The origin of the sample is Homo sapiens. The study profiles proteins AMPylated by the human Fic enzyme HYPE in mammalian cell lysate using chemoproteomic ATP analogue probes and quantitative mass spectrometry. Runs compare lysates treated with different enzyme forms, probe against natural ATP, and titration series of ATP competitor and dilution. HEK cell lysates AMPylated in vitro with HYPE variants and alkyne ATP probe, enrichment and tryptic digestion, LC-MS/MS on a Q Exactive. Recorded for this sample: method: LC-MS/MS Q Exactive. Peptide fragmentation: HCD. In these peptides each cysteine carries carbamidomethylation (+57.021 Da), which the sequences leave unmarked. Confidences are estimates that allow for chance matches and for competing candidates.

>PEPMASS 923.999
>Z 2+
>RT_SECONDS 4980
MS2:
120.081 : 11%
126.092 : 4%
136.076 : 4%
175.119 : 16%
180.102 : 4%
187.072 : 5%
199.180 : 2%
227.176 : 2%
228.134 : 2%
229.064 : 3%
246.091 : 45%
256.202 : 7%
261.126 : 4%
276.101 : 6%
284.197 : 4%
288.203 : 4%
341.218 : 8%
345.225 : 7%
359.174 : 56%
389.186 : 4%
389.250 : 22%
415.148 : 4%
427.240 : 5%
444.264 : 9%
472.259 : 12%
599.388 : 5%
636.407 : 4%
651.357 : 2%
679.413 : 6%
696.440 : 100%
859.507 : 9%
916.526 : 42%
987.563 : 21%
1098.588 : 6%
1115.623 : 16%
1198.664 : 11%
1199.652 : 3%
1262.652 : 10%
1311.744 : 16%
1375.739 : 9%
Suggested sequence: MNLILM[Oxidation]QAGYPPITIR 99%
Explained intensity: 88%
From protein: Protein adenylyltransferase FICD (FICD, Q9BVA6)
Protein's organism: Homo sapiens
Matched peaks:
- y6, 696.440
- b3, 359.174
- b2, 246.091
- y8, 916.526
- y3, 389.250
- y9, 987.563
- y10, 1115.623
- y12-CH4SO, 1311.744
- y1, 175.119
- b4, 472.259
- y11-CH4SO, 1198.664
- y11, 1262.652
- y7, 859.507
- a4, 444.264
- y12, 1375.739
- NLI internal, 341.218
- y10-NH3, 1098.588
- M[Oxidation]Q internal, 276.101
- y6-NH3, 679.413
- y5, 599.388
- y2, 288.203
- LM[Oxidation]Q internal, 389.186
- imm(Y), 136.076
- LM[Oxidation] internal, 261.126
- b2-NH3, 229.064
- LI-CO internal, 199.180
- NL internal, 228.134
- LI internal, 227.176